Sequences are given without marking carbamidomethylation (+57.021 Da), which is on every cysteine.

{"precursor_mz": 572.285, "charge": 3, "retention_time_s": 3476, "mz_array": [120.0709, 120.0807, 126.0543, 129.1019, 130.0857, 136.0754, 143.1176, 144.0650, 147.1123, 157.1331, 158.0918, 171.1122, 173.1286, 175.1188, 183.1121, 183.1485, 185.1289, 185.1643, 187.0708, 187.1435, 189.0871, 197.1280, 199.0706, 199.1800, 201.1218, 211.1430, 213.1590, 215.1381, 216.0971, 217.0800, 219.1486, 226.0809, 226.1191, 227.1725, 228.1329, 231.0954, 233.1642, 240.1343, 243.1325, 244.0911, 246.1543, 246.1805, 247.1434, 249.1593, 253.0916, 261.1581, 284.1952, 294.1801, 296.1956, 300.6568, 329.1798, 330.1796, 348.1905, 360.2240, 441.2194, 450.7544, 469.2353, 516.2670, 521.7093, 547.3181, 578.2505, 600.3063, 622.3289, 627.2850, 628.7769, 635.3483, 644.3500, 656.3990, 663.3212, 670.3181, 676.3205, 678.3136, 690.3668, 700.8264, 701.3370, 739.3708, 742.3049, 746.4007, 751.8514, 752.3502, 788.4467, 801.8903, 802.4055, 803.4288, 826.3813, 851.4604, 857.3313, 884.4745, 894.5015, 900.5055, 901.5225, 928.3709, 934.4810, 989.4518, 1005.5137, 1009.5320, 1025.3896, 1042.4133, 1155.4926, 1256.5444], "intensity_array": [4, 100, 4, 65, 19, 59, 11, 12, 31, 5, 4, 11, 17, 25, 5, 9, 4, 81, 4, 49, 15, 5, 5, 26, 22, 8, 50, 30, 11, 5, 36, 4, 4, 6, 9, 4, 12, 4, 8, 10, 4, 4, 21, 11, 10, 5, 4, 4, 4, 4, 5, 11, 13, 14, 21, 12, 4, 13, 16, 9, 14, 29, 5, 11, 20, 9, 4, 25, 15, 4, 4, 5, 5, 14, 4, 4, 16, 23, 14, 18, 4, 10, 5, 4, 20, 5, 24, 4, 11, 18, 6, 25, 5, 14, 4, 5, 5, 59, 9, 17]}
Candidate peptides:
1. VLFVTINADDADHER (99%)
PTMs: none | Formula: C74H115N21O26 | Monoisotopic mass: 1713.8322 Da | Cleavages seen: 11 of 14 | Species: Nasonia vitripennis | Residues whose order the peaks leave open: V1-L2, A11-D12, H13-E14
Annotated peaks: 175.1188 = y1, 441.2194 = y3, 627.2850 = y5, 742.3049 = y6, 857.3313 = y7, 928.3709 = y8, 1042.4133 = y9, 521.7093 = y9²⁺, 1155.4926 = y10, 578.2505 = y10²⁺, 1256.5444 = y11, 628.7769 = y11²⁺, 678.3136 = y12²⁺, 751.8514 = y13²⁺, 213.1590 = b2, 360.2240 = b3, 158.0918 = y1-NH3, 1025.3896 = y9-NH3, 185.1643 = a2, 329.1798 = TIN internal, 330.1796 = FVT-H2O internal, 348.1905 = FVT internal, 120.0807 = Imm-F, 752.3502 = y13²⁺+i

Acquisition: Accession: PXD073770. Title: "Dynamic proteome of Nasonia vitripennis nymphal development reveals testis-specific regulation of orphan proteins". Sample species: Nasonia vitripennis. The protease used was trypsin. Run on Q Exactive HF.